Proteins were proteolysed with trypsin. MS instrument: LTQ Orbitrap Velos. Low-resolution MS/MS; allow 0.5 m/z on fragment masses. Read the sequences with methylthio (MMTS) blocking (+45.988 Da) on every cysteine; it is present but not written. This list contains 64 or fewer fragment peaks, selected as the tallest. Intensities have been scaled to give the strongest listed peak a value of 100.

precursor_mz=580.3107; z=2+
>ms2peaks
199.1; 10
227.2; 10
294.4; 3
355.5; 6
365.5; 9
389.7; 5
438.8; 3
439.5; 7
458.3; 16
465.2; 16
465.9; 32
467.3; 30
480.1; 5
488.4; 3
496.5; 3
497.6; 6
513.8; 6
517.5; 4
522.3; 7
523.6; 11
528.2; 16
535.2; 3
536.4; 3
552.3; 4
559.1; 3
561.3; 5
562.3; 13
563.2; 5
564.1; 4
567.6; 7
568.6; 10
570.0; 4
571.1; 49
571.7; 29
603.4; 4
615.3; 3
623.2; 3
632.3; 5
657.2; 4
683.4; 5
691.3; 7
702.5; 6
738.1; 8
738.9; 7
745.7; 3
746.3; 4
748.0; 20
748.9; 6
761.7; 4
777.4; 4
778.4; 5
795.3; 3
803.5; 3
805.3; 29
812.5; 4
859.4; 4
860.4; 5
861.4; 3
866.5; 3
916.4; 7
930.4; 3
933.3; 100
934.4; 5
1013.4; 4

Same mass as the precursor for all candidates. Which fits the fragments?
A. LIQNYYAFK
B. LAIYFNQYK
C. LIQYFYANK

A, which is LIQNYYAFK. Matched b and y ions stand at 14 for A, 4 for B and 7 for C.

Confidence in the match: 99%
Identified fragments: a2 199.1, b2 227.2, y7++ 467.3, y8++ 523.6, y4 528.2, precursor-H2O++ 571.1, b5-NH3 615.3, b5 632.3, y5 691.3, b6-H2O 777.4, b6-NH3 778.4, b6 795.3, y6 805.3, b7 866.5, y7-NH3 916.4, y7 933.3, y7 M+1 934.4